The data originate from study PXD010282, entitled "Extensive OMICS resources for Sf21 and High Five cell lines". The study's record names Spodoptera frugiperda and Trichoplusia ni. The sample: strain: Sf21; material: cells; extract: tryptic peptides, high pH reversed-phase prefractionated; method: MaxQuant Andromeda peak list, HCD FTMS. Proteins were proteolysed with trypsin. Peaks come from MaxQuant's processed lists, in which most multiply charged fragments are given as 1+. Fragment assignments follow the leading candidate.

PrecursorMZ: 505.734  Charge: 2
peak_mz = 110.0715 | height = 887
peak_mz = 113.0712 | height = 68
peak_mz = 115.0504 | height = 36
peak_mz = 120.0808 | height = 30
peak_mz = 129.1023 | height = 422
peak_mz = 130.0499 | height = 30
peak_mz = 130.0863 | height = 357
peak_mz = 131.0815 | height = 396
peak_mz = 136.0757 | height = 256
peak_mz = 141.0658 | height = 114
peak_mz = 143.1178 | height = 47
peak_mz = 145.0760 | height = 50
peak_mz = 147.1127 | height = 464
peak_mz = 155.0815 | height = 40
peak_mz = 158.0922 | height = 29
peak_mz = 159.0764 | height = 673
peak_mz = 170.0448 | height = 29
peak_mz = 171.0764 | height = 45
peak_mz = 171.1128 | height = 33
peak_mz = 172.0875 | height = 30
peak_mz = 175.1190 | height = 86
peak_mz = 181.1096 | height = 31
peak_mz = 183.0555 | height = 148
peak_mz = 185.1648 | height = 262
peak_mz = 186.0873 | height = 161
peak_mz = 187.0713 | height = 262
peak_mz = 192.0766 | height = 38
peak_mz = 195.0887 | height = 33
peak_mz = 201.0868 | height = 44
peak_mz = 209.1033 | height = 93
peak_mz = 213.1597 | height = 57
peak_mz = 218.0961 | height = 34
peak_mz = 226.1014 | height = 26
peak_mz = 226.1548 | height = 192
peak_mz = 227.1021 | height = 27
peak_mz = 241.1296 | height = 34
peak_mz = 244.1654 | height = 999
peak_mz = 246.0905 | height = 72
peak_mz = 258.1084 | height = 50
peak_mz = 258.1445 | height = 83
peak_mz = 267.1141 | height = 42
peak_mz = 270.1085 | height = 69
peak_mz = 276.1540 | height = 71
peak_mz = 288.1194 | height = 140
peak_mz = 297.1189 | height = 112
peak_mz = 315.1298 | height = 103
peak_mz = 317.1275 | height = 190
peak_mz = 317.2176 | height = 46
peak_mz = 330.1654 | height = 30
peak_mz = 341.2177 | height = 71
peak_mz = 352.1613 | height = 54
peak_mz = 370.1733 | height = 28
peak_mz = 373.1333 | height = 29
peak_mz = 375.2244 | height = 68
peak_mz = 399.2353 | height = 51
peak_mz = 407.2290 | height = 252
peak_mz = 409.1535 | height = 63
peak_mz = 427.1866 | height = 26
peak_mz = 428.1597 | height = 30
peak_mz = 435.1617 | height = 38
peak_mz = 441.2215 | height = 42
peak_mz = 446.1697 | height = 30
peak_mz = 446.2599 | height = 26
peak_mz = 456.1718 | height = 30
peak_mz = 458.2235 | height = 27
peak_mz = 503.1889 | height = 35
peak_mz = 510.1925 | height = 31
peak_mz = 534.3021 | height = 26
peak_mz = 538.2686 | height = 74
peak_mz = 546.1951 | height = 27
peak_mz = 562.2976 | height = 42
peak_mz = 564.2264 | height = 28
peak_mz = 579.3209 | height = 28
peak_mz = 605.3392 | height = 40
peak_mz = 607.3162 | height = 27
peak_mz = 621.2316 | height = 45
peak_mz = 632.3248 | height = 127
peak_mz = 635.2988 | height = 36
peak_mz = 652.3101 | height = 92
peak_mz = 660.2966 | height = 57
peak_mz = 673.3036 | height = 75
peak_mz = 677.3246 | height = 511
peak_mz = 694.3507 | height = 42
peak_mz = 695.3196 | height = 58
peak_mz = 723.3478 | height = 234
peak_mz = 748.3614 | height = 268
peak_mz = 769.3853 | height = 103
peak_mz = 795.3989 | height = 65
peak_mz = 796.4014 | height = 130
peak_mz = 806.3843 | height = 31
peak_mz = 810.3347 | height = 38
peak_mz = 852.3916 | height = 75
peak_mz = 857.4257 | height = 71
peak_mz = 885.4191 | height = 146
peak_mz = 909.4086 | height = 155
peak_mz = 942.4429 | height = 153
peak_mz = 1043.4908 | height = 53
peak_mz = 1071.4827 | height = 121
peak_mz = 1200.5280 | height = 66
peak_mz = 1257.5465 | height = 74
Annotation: y1 +K 147.1127, y2 +P 244.1654, y3 +Y 407.2290, y4 +M 538.2686, y5 +N 652.3101, y6 +A 723.3478, y7 +E 852.3916, y8 +G 909.4086, b2 +TG 159.0764, b3 +E 288.1194, y1-18 129.1023, y1-17 130.0863, y2-18 226.1548, b2-18 141.0658, b3-18 270.1085, b5-17 456.1718, a2 131.0815, GEA internal 258.1084, EAN-18 internal 297.1189, EAN internal 315.1298, ANM internal 317.1275, NMY internal 409.1535, EANM internal 446.1697, Y immonium 136.0757
Peptide matches:
1. TGEANMYPK, probability 99%
PTMs: none
Molecular formula: C43H67N11O15S
Intensity explained: 48%
Bonds covered: 8 of 8
Precursor neutral mass: 1009.453 Da
Order not shown by the fragments: none